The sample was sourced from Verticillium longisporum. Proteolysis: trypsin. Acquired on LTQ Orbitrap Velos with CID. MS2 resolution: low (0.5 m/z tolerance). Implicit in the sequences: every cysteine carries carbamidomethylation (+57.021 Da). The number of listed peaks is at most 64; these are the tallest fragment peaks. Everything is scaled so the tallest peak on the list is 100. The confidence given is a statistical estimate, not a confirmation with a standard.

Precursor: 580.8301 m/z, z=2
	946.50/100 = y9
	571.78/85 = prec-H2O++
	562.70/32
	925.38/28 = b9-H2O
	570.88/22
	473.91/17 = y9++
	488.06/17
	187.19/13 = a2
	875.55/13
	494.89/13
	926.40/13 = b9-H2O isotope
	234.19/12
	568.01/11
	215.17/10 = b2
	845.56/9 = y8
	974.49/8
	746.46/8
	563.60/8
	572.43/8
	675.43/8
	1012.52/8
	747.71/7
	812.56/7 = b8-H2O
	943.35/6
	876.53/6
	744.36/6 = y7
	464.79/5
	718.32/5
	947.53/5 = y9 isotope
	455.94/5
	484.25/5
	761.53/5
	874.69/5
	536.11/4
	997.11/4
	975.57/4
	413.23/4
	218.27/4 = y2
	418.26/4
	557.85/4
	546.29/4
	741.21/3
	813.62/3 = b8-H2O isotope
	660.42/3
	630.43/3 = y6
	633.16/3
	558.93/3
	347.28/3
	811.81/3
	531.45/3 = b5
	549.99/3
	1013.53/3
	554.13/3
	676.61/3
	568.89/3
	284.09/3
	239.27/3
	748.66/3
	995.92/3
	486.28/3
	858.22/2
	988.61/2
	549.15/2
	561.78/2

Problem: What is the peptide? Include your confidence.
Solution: TITTNDALIAK, probability 98%

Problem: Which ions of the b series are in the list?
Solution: b2 and b5.

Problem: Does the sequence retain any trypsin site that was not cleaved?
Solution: No, none.

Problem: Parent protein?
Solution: Probable dipeptidyl-aminopeptidase B (BN1708_008811, A0A0G4N831), residues 1241 to 1251; number of other genes with the same peptide: 4.